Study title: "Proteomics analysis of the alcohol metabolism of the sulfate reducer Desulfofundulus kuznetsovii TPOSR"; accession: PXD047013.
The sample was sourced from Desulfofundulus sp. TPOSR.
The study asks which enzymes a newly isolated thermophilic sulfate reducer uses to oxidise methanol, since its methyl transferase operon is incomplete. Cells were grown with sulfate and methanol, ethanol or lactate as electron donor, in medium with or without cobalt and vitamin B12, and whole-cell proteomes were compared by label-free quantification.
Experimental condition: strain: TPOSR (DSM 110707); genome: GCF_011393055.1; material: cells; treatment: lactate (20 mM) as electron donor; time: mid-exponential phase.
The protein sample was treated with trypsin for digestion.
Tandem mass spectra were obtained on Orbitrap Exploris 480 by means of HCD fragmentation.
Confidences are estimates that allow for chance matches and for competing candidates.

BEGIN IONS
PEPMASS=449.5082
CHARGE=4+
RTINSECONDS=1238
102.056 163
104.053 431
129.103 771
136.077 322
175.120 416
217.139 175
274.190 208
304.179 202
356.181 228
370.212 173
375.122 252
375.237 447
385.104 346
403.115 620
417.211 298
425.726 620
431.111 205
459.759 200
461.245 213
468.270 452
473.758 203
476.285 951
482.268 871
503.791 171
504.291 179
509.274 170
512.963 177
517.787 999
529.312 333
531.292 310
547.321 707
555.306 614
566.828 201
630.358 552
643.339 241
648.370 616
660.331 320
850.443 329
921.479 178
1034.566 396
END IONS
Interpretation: KILHDDQLAITATTVR (0.99)
PTMs: none; Elemental formula: C78H135N23O25; Precursor error: +2.1 ppm; Share of listed intensity explained: 56%; Cleavages seen: 10 of 15; Source protein: Aspartate-semialdehyde dehydrogenase (asd, A0A1M6B6U7); Protein positions: 217-232; Neutral mass: 1794.004 Da
Labelled peaks: b(9)(2+) 517.787 | y(4) 476.285 | b(8)(2+) 482.268 | y(5) 547.321 | b(7)(2+) 425.726 | y(6) 648.370 | y(6)-H2O 630.358 | y(3) 375.237 | y(1) 175.120 | b(9) 1034.566 | y(5)-H2O 529.312 | b(7) 850.443 | b(7)-NH3(2+) 417.211 | y(12)-H2O(2+) 643.339 | y(2) 274.190 | b(8)-NH3(2+) 473.758 | b(5)(2+) 304.179 | b(9)-NH3(2+) 509.274